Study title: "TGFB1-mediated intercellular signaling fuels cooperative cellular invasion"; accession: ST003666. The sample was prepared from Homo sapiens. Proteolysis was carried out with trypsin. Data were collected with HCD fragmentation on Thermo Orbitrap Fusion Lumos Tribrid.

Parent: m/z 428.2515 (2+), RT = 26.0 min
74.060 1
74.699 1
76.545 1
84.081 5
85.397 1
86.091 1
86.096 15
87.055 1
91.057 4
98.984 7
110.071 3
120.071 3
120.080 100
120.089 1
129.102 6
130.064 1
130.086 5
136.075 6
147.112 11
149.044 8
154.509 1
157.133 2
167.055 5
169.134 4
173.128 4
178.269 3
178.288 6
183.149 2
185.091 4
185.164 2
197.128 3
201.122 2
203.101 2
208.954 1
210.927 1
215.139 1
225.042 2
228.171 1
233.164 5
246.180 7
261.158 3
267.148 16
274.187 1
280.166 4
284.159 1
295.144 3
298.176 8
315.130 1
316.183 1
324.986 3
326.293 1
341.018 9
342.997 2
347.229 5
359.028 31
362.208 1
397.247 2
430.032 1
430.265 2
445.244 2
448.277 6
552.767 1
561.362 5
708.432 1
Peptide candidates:
#1 FFITTVK (99%)
Elemental formula: C43H66N8O10 | Theoretical neutral mass: 854.4902 Da | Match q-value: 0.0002 | Protein's organism: Homo sapiens | Observed mass: 854.488 Da | Stretches of unproven order: none
Peaks accounted for: 120.080: immonium F; 267.148: a2; 86.096: immonium L/I; 147.112: y1; 246.180: y2; 129.102: y1-H2O; 448.277: y4; 130.086: y1-NH3; 561.362: y5; 233.164: int FI-CO; 347.229: y3; 84.081: immonium K-NH3; 185.091: int TT-H2O; 173.128: int TV-CO; 197.128: int IT-H2O; 261.158: int FI; 295.144: b2; 201.122: int TV; 203.101: int TT; 430.265: y4-H2O; 74.060: immonium T; 228.171: y2-H2O; 215.139: int IT; 708.432: y6; 362.208: int FIT